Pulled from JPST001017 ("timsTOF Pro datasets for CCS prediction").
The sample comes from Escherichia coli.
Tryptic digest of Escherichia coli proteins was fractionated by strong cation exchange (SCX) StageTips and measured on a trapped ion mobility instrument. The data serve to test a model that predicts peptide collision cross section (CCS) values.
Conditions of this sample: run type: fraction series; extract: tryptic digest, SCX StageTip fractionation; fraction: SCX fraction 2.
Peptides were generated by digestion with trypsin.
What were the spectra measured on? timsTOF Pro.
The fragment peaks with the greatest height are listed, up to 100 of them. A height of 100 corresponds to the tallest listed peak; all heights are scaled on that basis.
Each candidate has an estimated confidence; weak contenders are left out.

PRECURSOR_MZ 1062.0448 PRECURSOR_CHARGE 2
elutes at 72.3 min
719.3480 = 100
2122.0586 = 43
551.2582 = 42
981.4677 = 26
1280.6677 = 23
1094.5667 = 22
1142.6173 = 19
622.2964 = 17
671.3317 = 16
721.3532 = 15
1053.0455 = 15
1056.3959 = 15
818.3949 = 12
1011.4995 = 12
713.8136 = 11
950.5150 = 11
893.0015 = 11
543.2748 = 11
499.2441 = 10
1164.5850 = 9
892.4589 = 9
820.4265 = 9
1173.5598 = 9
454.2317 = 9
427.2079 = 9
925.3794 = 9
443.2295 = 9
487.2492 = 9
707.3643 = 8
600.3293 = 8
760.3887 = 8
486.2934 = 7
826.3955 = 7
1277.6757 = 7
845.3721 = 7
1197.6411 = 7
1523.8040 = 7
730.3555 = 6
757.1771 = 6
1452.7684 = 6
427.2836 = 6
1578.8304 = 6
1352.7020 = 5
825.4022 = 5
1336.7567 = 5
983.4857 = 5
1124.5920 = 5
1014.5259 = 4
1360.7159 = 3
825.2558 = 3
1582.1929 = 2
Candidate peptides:
1. EAVAATGATASVIYVPAPFC(cam)K (prob. 90%)
Molecular formula: C96H151N23O29S; Calculated monoisotopic mass: 2122.0769 Da; Precursor error: -0.9 ppm; Intensity explained: 50%; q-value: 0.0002; Protein match: Succinate--CoA ligase [ADP-forming] subunit alpha (sucD, P0AGF1); Position in protein: 59-79; Organism: Escherichia coli; Measured neutral mass: 2122.075 Da; Order taken from the database: E1-T6, T9-A10, S11-V12, Y14-V15, P18-K21
Assignments: [(543.2748, "b6"), (551.2582, "y4"), (622.2964, "y5"), (671.3317, "b8"), (719.3480, "y6"), (825.4022, "b10-18"), (981.4677, "y8"), (1011.4995, "b12-18"), (1053.0455, "prec-18^2"), (1094.5667, "y9"), (1124.5920, "b13-18"), (1142.6173, "b13"), (1280.6677, "y11"), (1452.7684, "y13"), (1523.8040, "y14")]